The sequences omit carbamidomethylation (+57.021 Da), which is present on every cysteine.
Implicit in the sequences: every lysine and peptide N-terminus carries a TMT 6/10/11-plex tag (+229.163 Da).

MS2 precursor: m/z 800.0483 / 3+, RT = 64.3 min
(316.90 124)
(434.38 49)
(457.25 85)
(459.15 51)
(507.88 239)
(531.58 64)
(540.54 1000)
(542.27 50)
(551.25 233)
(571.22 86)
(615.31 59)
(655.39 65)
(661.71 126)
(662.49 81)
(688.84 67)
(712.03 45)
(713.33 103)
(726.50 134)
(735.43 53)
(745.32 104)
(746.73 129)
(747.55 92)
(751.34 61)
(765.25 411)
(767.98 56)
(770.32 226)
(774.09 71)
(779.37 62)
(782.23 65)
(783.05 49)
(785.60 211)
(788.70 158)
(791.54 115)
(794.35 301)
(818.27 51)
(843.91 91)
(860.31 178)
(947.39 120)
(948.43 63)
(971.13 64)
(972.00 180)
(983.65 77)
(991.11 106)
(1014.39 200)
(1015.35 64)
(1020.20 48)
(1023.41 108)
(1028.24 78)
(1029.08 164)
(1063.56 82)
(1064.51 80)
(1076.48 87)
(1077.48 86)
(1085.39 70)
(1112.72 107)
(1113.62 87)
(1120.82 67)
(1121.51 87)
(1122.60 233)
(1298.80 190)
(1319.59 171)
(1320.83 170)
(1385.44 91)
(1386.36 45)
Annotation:
316.90,y5^2
540.54,y9^2
661.71,y11^2
726.50,y12^2
457.25,b2
655.39,b4
818.27,b5
947.39,b6
1076.48,b7
1319.59,b9
1112.72,b17^2
615.31,y5-NH3
794.35,precursor-H2O^3
948.43,b6 iso1
First choice: LNPTYEEQDCGTEGRFPR
Confidence: 0.99
Mods: only the fixed ones
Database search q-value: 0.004
Precursor neutral mass: 2397.123 Da
Order not fixed by the main ion series: L1-N2, P3-T4, Q8-D9, C10-E13, G14-P17

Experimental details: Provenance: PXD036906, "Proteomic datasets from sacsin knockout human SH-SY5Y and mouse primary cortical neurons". The origin of the sample is Mus musculus. Cleavage enzyme: trypsin. Ions fragmented via CID. Fragment tolerance: 0.5 m/z.